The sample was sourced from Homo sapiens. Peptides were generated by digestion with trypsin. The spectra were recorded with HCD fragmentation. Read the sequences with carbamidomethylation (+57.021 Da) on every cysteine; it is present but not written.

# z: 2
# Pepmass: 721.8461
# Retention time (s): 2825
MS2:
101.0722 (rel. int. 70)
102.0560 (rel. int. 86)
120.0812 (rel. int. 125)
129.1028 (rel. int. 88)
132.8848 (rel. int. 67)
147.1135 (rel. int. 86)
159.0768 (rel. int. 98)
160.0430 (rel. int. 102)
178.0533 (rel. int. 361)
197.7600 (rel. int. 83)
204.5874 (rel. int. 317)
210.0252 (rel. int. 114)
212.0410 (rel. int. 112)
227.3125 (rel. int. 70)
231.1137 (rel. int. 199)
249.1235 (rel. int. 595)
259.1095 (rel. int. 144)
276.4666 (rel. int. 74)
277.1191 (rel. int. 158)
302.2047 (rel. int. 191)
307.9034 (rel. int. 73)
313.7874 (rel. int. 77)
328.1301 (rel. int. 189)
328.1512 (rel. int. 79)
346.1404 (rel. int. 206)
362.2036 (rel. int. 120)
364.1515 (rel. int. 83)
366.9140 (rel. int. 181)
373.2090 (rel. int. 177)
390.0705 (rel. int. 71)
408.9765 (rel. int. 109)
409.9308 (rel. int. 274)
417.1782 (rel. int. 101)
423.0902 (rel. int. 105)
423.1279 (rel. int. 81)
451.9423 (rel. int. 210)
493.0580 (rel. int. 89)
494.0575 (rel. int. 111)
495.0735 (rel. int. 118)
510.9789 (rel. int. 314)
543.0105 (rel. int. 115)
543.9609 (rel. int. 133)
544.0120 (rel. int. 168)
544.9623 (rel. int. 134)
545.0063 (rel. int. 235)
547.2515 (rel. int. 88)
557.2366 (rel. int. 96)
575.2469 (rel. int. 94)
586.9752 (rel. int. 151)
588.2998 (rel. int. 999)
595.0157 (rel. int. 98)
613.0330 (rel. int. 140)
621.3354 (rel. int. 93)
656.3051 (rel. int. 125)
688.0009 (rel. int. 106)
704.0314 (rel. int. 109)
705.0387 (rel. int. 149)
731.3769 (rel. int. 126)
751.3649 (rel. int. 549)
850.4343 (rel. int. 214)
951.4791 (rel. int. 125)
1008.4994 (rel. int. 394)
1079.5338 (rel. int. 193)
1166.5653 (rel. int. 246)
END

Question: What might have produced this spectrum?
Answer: EFSAGTVYPETNK (99%)

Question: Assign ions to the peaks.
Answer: 102.0560 a(1) | 120.0812 immonium F | 129.1028 y(1)-H2O | 147.1135 y(1) | 159.0768 int(SA) | 249.1235 a(2) | 259.1095 b(2)-H2O | 277.1191 b(2) | 328.1512 int(PET) | 346.1404 b(3)-H2O | 362.2036 y(3) | 364.1515 b(3) | 417.1782 b(4)-H2O | 575.2469 b(6)-H2O | 588.2998 y(5) | 751.3649 y(6) | 850.4343 y(7) | 951.4791 y(8) | 1008.4994 y(9) | 1079.5338 y(10) | 1166.5653 y(11)

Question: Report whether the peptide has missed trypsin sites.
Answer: None were missed.